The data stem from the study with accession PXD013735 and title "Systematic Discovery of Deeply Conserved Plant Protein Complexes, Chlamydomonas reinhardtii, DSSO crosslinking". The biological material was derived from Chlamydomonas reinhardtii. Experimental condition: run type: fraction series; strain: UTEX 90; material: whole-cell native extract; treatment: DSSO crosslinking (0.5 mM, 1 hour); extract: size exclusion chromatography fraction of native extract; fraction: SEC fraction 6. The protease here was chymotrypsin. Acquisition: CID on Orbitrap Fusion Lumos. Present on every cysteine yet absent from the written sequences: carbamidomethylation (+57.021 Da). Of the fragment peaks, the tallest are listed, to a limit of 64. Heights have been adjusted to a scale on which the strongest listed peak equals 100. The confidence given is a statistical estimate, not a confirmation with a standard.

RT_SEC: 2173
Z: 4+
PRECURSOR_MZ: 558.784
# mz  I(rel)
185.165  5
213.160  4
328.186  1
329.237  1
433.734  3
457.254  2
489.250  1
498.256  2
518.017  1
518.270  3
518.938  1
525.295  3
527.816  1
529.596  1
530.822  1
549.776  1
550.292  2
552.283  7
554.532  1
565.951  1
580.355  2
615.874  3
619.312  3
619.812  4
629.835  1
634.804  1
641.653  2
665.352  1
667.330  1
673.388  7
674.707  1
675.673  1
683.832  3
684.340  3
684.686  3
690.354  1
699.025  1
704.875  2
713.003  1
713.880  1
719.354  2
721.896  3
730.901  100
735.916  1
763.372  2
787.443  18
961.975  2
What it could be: {"HAAKGLEGSLSADEAKEVEKY": "90%"}
Theoretical neutral mass: 2231.1070 Da
Bonds covered: 8 of 20
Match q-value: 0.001
Protein match: Uncharacterized protein (CHLRE_07g338050v5, A8JCE9)
Precursor neutral mass: 2231.107 Da
Stretches of unproven order: A2-E7, G8-L10, S11-D13, E17-E19, K20-Y21
Assigned peaks:
* 667.330 = y5+
* 433.734 = y7++
* 498.256 = y8++
* 634.804 = y11++
* 763.372 = y14++
* 699.025 = y20+++
* 619.312 = b13++
* 683.832 = b14++
* 719.354 = b15++
* 961.975 = b19++
* 641.653 = b19+++
* 489.250 = y8-H2O++
* 690.354 = b7-NH3+
* 554.532 = precursor-NH3++++
* 619.812 = b13++ isotope
* 684.340 = b14++ isotope